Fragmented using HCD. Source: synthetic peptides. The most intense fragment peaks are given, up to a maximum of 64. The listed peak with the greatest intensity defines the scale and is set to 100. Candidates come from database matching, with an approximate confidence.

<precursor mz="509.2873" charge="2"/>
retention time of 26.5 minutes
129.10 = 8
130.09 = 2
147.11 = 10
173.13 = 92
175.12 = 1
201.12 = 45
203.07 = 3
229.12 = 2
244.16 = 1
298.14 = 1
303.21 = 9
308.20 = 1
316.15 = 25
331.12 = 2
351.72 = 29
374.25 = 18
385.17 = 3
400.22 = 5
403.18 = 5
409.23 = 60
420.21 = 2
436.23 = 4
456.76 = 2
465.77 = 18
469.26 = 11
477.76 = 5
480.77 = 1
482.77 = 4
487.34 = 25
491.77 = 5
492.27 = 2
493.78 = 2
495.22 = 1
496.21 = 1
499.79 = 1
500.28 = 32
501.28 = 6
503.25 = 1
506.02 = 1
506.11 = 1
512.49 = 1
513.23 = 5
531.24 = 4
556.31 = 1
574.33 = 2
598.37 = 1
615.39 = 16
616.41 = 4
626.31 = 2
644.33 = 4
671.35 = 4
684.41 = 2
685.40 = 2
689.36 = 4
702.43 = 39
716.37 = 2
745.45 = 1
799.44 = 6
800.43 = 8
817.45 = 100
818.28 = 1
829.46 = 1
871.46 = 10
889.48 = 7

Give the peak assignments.
817.45  y7
173.13  a2
409.23  y7^2+
201.12  b2
702.43  y6
500.28  precursor-H2O^2+
351.72  y6^2+
316.15  b3
487.34  y4
374.25  y3
465.77  y8^2+
615.39  y5
147.11  y1
871.46  b8
303.21  y2
800.43  y7-NH3
129.10  y1-H2O
799.44  y7-H2O
400.22  y7-H2O^2+
513.23  b5-H2O
403.18  b4
531.24  b5
436.23  b8^2+
644.33  b6
203.07  internal-DS
385.17  b4-H2O
685.40  y6-NH3
626.31  b6-H2O
130.09  y1-NH3
331.12  internal-DSQ
684.41  y6-H2O
229.12  internal-LD
598.37  y5-NH3
308.20  y5^2+
298.14  b3-H2O
503.25  a5

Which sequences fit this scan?
SLDSQLARK (near certain, 99%)

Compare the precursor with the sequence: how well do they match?
Using the theoretical m/z of 509.2880, one obtains an error of -1.4 ppm.

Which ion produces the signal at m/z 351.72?
Ion y6^2+ is the peak at m/z 351.72: the last 6 residues (SQLARK), charge 2+.

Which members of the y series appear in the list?
y1, y2, y3, y4, y5, y6, y7 and y8.